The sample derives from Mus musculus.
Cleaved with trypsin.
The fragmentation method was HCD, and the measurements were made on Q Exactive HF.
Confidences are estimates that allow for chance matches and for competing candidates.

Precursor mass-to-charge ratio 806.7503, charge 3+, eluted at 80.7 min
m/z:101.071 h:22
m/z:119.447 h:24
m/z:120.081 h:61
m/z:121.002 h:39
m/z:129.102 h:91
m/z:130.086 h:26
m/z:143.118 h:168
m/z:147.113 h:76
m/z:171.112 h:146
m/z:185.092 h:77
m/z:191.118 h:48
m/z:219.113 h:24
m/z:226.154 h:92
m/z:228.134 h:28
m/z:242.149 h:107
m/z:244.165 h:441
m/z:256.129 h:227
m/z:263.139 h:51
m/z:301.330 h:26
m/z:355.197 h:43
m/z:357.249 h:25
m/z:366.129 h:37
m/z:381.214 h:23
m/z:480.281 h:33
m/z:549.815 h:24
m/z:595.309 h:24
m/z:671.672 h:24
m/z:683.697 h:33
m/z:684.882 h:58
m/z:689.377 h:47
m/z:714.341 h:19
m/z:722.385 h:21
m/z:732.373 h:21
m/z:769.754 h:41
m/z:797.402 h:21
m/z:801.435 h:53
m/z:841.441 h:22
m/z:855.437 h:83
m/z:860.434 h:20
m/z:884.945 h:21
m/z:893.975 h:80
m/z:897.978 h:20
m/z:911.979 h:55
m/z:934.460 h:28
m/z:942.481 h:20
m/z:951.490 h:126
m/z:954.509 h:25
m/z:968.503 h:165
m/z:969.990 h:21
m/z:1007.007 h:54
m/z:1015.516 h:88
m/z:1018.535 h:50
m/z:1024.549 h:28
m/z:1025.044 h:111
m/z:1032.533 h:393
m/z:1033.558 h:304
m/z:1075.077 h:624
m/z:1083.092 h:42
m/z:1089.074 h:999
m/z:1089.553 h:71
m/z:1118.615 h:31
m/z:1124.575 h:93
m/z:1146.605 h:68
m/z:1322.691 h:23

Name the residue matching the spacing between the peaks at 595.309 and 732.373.
gap=137.064; residue=histidine (H); residue mass=137.059

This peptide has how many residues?
Residues: 21.

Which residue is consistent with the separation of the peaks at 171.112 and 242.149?
Measured gap 71.037 versus residue mass 71.037: a match to alanine (A).

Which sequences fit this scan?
{"AVAFQN(deam)SQTRIIENLHDVAYK": "95%"}

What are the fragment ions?
y1 (147.113), y3 (381.214), y4 (480.281), y5 (595.309), y6 (732.373), y15++ (893.975), y16++ (951.490), y17++ (1015.516), y19++ (1124.575), b2 (171.112), b3 (242.149), b17++ (969.990), y1-H2O (129.102), y1-NH3 (130.086), y8-NH3 (942.481), y17-NH3++ (1007.007), a2 (143.118), imm Q (101.071), imm F (120.081)